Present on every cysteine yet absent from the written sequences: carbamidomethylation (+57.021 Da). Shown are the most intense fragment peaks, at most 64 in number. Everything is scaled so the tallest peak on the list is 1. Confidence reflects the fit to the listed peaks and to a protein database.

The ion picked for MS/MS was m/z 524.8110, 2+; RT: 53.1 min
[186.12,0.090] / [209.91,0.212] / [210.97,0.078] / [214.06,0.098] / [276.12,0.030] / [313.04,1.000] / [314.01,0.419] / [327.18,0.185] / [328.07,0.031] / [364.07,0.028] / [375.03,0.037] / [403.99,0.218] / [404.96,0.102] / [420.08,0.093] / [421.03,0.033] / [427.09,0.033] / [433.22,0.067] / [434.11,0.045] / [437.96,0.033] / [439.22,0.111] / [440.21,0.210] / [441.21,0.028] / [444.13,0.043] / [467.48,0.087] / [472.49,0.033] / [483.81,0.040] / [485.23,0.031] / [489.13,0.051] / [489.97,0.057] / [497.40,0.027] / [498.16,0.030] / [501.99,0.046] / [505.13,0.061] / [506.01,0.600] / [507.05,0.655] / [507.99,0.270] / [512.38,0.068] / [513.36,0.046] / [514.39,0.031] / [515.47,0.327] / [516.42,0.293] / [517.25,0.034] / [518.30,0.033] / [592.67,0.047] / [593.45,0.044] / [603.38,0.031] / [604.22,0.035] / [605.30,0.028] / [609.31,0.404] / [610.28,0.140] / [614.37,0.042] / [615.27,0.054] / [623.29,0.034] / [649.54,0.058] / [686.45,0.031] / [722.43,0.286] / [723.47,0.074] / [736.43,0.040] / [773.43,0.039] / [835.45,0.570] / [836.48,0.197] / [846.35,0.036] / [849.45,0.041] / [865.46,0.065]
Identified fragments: 186.12 -> a(2), 214.06 -> b(2), 276.12 -> y(2), 327.18 -> b(3), 439.22 -> y(3), 440.21 -> b(4), 441.21 -> b(4) isotope, 497.40 -> b(5), 515.47 -> parent-18^2, 609.31 -> y(5), 722.43 -> y(6), 723.47 -> y(6) isotope, 773.43 -> b(7), 835.45 -> y(7), 836.48 -> y(7) isotope
Candidate peptides:
1) NVLIGLYTR, probability 0.99
Formula: C48H81N13O13
Calculated monoisotopic mass: 1047.6077 Da
Error: -0.2 ppm
Matched intensity: 32%
Cleavages seen: 6 of 8
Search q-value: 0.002
Precursor neutral mass: 1047.607 Da
Order not fixed by the main ion series: N1-V2, T8-R9

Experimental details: Digested with trypsin. Fragmentation mode: CID. The fragment scans are low resolution (about ±0.5 m/z).